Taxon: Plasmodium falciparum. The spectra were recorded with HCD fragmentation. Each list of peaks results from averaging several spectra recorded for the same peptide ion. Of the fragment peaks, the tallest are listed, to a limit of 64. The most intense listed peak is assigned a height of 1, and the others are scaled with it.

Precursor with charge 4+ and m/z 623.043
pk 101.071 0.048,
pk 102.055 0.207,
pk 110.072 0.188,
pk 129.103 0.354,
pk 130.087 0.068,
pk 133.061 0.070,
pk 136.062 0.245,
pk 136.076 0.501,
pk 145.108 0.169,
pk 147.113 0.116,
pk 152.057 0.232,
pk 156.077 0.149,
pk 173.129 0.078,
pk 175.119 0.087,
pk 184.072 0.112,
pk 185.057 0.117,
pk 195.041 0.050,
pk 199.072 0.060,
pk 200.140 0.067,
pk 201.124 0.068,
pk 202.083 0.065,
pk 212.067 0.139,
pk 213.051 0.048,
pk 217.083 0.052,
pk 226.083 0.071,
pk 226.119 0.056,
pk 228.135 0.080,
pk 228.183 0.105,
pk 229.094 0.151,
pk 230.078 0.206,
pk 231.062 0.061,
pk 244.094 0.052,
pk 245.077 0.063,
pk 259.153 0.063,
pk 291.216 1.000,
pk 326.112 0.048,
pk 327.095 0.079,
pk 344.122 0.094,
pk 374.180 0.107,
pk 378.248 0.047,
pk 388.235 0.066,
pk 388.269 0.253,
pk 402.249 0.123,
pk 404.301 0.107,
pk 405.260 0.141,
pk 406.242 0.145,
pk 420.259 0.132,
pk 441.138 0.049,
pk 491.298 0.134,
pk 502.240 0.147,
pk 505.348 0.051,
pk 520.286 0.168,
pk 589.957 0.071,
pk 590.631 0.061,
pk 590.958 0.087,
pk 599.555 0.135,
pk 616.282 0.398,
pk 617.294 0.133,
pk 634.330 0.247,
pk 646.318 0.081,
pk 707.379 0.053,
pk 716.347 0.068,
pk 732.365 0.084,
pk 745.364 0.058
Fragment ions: 291.216 y1 +K(itraq4), 406.242 y2 +D, 520.286 y3 +N, 634.330 y4 +N, 716.347 y11++, 259.153 b1 +(itraq4)-N, 374.180 b2 +D, 502.240 b3 +Q, 616.282 b4 +N, 388.235 y2-H2O, 344.122 internal-NND, 101.071 immonium Q, 145.108 tag ion, 617.294 b4 iso1
Sequence: (itraq4)-NDQNVNNDNINNDNINNDK(itraq4)
Confidence in the match: 99%
Modified residues: an iTRAQ 4-plex tag on the N-terminus and an iTRAQ 4-plex tag on K19; Calculated mass: 2488.1418 Da; Share of listed intensity explained: 33%; Cleavages seen: 9 of 18; Stretches of unproven order: V5-D8, N9-I15